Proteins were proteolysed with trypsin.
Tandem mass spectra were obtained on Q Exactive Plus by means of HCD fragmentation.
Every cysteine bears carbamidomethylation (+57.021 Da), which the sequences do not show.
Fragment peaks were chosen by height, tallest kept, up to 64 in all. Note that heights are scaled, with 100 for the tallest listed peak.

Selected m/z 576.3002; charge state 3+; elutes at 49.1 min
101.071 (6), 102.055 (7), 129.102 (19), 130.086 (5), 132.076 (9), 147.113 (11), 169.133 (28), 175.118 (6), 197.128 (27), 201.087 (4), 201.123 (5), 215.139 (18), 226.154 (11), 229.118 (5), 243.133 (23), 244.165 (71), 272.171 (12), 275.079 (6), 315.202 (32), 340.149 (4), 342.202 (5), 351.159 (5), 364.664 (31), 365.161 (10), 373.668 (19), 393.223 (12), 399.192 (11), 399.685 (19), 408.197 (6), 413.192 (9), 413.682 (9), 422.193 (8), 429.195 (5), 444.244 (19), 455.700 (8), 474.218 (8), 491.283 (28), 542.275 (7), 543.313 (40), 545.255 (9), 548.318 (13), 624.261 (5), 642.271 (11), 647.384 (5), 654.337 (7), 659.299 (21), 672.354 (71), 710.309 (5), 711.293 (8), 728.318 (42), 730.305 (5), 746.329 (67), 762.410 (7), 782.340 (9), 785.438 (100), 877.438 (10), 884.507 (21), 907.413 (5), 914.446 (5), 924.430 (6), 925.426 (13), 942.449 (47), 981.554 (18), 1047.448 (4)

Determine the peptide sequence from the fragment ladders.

The precursor's neutral mass is 1725.879 Da, given m/z 576.3002 and charge 3+.

y series, C-terminal end first, starting from the mass of water plus a proton (19.018):
y1 147.113: +128.095 = K
y2 244.165: +97.052 = P
y3 315.202: +71.037 = A
y4 444.244: +129.042 = E
y5 543.313: +99.069 = V
y6 672.354: +129.041 = E
y7 785.438: +113.084 = L/I
y8 884.507: +99.069 = V
y9 981.554: +97.047 = P
From the final y ion to the whole peptide (MH+): 745.33 = unidentified residues

b series read N-terminus first; origin at a proton (1.007):
b 474.218: +473.211 = unidentified residues
b 545.255: +71.037 = A
b 659.299: +114.044 = N
b 746.329: +87.030 = S
b 942.449: +196.120 = a gap consistent with P + V

Sequence with mass gaps: <473.211>ANSPVLEVEAPK. Leu and Ile weigh the same, so both are written L.

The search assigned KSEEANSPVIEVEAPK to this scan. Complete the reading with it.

The gap of 473.211 is KSEE, calculated 473.212.
Whole peptide: calculated 1725.878 Da, measured 1725.879.

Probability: 99%
Annotated peaks: y1 at 147.113, y2 at 244.165, y3 at 315.202, y4 at 444.244, y5 at 543.313, y6 at 672.354, y7 at 785.438, y7(2+) at 393.223, y8 at 884.507, y9 at 981.554, y9(2+) at 491.283, b4 at 474.218, b5 at 545.255, b6 at 659.299, b7 at 746.329, b7(2+) at 373.668, b8(2+) at 422.193, b9 at 942.449, y1-H2O at 129.102, y1-NH3 at 130.086, y2-H2O at 226.154, b6-NH3 at 642.271, b7-H2O at 728.318, b7-H2O(2+) at 364.664, b8-H2O(2+) at 413.192, b8-NH3(2+) at 413.682, b9-NH3 at 925.426, internal PV-CO at 169.133, internal PV at 197.128, internal EA at 201.087, internal EV-CO at 201.123, internal IE-CO at 215.139, internal EV at 229.118, internal IE at 243.133, internal VIE at 342.202, internal EVEA at 429.195, immonium E at 102.055